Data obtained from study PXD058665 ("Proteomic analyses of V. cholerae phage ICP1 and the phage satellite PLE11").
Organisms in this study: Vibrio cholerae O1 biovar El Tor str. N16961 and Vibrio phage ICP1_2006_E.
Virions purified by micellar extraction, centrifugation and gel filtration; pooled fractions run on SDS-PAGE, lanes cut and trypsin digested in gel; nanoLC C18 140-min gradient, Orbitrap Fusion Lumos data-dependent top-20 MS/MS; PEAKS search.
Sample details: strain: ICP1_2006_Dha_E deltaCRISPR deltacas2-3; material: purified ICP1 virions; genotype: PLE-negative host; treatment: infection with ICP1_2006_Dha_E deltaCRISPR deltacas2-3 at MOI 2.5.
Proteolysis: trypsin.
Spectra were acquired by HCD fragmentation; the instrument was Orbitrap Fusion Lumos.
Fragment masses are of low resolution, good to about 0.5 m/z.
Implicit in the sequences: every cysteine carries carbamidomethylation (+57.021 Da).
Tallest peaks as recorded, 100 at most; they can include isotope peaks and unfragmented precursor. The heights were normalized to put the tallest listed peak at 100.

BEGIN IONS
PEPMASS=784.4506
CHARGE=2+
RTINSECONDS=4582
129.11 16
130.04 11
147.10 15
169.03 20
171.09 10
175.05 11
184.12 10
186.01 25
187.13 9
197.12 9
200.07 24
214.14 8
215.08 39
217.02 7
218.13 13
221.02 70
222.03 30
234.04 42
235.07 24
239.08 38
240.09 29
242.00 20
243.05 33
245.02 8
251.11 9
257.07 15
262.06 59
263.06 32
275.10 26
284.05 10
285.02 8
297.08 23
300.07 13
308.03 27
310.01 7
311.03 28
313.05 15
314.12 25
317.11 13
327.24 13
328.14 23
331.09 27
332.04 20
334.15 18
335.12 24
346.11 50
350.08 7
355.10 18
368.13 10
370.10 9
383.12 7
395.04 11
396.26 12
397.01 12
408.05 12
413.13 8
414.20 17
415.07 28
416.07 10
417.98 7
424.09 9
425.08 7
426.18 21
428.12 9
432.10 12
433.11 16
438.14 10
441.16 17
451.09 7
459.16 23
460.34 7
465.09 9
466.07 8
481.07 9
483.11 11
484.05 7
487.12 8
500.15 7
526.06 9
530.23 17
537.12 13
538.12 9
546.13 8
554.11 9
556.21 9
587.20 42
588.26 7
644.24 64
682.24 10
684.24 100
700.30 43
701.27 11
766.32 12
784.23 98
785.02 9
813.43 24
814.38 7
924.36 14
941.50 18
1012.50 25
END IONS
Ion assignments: 147.10 -> y1; 218.13 -> y2; 275.10 -> y3; 346.11 -> y4; 459.16 -> y5; 530.23 -> y6; 587.20 -> y7; 700.30 -> y8; 813.43 -> y9; 941.50 -> y10; 1012.50 -> y11; 243.05 -> b2; 300.07 -> b3; 428.12 -> b4; 556.21 -> b5; 200.07 -> y2-18; 257.07 -> y3-18; 328.14 -> y4-18; 441.16 -> y5-18; 215.08 -> a2; 460.34 -> y5 M+1; 588.26 -> y7 M+1; 701.27 -> y8 M+1; 814.38 -> y9 M+1
Peptide matches:
- LEGQQAQILGAIAGAK, 99%
Mods: none
Error: +8.7 ppm
Explained intensity: 26%
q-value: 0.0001
Residues the ladder does not order: L1-E2